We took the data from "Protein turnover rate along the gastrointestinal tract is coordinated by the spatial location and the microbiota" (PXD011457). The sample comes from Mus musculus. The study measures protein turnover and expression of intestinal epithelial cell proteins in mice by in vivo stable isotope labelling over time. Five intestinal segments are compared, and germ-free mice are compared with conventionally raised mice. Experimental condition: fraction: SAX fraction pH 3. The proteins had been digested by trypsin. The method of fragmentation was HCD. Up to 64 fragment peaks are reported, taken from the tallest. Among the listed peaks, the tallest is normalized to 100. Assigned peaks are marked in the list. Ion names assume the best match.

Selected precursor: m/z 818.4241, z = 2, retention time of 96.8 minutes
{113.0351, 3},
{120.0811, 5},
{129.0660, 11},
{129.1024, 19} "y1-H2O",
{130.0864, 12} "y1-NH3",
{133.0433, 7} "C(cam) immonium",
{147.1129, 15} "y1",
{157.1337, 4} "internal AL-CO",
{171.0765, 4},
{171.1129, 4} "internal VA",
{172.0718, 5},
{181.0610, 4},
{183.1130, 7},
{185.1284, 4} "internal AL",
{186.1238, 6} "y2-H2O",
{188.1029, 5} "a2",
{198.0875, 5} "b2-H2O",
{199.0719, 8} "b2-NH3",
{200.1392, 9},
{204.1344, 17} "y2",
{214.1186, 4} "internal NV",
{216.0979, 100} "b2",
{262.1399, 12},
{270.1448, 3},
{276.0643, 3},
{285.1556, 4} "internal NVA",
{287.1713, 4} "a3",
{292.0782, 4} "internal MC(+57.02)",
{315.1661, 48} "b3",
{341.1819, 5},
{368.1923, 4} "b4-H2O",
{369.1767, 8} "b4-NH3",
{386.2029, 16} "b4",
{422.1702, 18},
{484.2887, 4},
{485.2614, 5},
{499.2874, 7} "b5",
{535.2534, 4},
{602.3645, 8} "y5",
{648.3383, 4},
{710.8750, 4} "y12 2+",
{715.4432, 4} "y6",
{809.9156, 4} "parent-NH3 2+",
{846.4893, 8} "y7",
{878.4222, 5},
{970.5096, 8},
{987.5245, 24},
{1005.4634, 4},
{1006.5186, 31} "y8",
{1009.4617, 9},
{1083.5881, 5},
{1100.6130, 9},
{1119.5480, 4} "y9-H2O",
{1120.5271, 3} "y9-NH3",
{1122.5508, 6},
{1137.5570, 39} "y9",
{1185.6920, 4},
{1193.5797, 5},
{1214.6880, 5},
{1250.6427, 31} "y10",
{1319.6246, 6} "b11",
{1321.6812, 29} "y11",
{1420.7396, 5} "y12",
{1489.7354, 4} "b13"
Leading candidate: TNVALMC(+57.02)MLREIGK - 99%
Mods: carbamidomethylation on C7
Elemental formula: C68H122N20O20S3
Intensity explained: 72%
Bond coverage: 11 of 13
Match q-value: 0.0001
Protein: U5 small nuclear ribonucleoprotein 200 kDa helicase (Snrnp200, Q6P4T2)